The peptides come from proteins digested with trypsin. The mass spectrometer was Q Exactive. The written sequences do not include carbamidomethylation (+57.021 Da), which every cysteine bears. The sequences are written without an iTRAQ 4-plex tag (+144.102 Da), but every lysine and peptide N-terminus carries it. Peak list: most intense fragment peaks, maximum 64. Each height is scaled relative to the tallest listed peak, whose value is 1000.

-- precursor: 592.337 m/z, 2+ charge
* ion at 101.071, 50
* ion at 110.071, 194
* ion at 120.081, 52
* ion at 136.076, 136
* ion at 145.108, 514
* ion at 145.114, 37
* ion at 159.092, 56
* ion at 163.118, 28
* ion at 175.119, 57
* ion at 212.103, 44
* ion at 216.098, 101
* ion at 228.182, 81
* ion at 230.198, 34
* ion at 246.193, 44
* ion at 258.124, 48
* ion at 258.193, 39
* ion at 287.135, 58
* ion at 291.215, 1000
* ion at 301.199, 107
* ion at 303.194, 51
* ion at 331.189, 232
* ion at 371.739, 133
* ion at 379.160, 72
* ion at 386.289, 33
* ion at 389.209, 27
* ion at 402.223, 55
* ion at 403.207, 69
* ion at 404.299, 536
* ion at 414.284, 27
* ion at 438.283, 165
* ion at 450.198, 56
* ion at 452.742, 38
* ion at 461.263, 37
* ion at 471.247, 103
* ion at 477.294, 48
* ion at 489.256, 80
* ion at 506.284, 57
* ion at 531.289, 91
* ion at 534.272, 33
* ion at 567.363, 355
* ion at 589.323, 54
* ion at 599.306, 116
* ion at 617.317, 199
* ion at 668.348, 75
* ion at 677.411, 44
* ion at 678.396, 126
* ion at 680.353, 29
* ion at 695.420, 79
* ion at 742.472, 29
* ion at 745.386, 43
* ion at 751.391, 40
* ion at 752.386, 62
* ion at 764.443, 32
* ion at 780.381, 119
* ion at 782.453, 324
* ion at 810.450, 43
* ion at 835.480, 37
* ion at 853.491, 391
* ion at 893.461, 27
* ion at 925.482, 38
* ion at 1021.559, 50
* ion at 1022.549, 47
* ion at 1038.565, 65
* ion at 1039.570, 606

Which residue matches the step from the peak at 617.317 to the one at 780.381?
The interval measures 163.064 and matches tyrosine (Y), residue mass 163.063.

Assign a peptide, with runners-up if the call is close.
WASQYLK, high

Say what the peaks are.
y1 at 291.215; y2 at 404.299; y3 at 567.363; y4 at 695.420; y5 at 782.453; y6 at 853.491; b1 at 331.189; b2 at 402.223; b3 at 489.256; b4 at 617.317; b5 at 780.381; b6 at 893.461; y2-H2O at 386.289; y4-H2O at 677.411; y4-NH3 at 678.396; y5-H2O at 764.443; y6-H2O at 835.480; b3-H2O at 471.247; b4-H2O at 599.306; a1 at 303.194; a3 at 461.263; a4 at 589.323; a5 at 752.386; int SQ at 216.098; int ASQ at 287.135; int SQY at 379.160; int ASQY at 450.198; Q immonium at 101.071; Y immonium at 136.076; W immonium at 159.092; cleaved tag at 145.108